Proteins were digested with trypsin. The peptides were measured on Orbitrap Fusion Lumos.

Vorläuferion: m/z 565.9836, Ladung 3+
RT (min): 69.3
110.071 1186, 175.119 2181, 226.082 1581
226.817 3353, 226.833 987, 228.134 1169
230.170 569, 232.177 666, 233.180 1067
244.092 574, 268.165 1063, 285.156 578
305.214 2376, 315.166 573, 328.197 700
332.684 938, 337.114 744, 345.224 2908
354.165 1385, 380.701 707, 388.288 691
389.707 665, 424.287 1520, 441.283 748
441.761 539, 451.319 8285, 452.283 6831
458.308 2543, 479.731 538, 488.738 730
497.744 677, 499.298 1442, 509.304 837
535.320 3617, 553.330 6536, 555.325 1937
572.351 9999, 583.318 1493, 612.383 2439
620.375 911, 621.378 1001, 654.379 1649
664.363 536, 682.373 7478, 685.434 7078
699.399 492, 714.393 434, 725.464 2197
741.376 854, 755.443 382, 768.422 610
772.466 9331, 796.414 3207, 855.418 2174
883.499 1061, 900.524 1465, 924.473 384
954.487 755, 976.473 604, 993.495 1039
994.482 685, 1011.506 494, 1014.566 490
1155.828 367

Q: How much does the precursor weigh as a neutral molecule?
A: In daltons, 1694.929, from (m/z − 1.00728) × 3.

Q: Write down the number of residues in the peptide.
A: It has 12 residues.

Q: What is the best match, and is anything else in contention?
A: [+304.2071]-FTENQSINLGLR
Assignment confidence: 99%
Other candidates: none in contention

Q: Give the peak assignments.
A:
572.351	y5
772.466	y7
682.373	b3
685.434	y6
452.283	b1
553.330	b2
535.320	b2-H2O
796.414	b4
345.224	y3
458.308	y4
305.214	tag ion
175.119	y1
555.325	y5-NH3
654.379	a3
226.082	int EN-H2O
424.287	a1
900.524	y8
228.134	int IN
883.499	y8-NH3
993.495	b6-H2O
441.283	y4-NH3
328.197	y3-NH3
994.482	b6-NH3
768.422	a4
285.156	int NLG
244.092	int EN
315.166	int SIN
441.761	y8-H2O²⁺
664.363	b3-H2O
1011.506	b6
1014.566	y9
924.473	b5
755.443	y7-NH3

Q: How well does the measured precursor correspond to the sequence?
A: Calc. m/z 565.9832, error +0.8 ppm.

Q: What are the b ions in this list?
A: b1, b2, b3, b4, b5 and b6.

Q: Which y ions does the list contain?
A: y1, y3, y4, y5, y6, y7, y8 and y9.